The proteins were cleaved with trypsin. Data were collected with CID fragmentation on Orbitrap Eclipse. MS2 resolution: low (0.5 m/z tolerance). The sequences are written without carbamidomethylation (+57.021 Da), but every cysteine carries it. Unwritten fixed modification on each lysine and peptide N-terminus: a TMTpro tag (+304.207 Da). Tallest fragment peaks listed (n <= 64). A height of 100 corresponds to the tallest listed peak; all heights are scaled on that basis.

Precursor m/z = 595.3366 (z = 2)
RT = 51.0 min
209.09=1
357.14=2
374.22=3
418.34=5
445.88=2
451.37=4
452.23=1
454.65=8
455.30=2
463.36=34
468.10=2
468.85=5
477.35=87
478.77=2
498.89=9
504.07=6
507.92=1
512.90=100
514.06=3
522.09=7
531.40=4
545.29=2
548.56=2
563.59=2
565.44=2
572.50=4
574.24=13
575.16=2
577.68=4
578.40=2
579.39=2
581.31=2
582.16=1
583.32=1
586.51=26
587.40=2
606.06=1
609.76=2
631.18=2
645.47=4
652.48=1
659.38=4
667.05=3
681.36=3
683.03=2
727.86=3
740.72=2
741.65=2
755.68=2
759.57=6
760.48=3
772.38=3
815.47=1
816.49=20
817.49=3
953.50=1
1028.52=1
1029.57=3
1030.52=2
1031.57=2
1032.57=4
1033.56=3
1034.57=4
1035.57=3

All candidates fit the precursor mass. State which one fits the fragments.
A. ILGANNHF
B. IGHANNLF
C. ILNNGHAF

The answer is C, ILNNGHAF. Count the b and y ions that match: 5 for A, 5 for B and 12 for C.

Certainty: 99%
Fragment matches:
m/z 512.90: b7²⁺
m/z 477.35: b6²⁺
m/z 586.51: precursor-H2O²⁺
m/z 816.49: b5
m/z 759.57: b4
m/z 418.34: b1
m/z 645.47: b3
m/z 659.38: y6
m/z 531.40: b2
m/z 817.49: b5 M+1
m/z 760.48: b4 M+1
m/z 772.38: y7
m/z 374.22: y3